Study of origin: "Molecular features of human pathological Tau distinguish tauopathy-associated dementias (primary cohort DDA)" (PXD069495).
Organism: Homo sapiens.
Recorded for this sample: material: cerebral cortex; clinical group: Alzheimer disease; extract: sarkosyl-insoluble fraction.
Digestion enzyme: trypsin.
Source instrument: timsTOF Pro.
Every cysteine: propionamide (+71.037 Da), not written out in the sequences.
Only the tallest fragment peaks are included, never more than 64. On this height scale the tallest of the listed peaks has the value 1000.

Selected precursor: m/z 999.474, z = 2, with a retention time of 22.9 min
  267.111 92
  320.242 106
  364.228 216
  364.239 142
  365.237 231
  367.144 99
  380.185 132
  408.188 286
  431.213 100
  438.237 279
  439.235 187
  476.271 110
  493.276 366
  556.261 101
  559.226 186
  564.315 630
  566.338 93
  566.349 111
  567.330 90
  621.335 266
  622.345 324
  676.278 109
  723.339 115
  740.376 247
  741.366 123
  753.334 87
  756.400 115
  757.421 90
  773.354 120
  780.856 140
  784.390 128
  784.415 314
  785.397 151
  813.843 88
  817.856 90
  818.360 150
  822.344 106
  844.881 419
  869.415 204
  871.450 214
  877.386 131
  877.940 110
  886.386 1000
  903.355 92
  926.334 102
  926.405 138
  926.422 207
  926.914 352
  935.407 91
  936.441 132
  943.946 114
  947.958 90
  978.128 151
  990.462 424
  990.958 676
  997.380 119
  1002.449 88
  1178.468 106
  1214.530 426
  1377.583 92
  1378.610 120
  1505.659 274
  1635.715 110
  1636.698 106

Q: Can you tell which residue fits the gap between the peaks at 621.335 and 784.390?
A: Measured gap 163.055 versus residue mass 163.063: a match to tyrosine (Y).

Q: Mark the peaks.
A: y3+ +QYK (438.237) | y4+ +K (566.338) | y5+ +C (740.376) | y6+ +E (869.415) | y9+ +SEE (1214.530) | y10+ +Y (1377.583) | y12+ +AG (1505.659) | y12++ (753.334) | y13++ +E (817.856) | y14++ +H (886.386) | b3+ +IIH (364.239) | b4+ +E (493.276) | b5+ +A (564.315) | b6+ +G (621.335) | b7+ +Y (784.390) | b13++ (780.856) | b14++ +Q (844.881) | b15++ +Y (926.422) | y5-NH3+ (723.339) | y14-H2O++ (877.386) | b10-H2O++ (556.261) | a7+ (756.400) | precursor-H2O++ (990.462) | precursor-NH3++ (990.958) | internal-HE (267.111) | y13++ 13C (818.360)

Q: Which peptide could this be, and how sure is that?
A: IIHEAGYSEEECKQYK, 99%

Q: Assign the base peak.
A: m/z 886.386 is due to y14++, that is, the last 14 residues (HEAGYSEEECKQYK), charge 2+.

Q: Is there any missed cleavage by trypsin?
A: 1, after K13.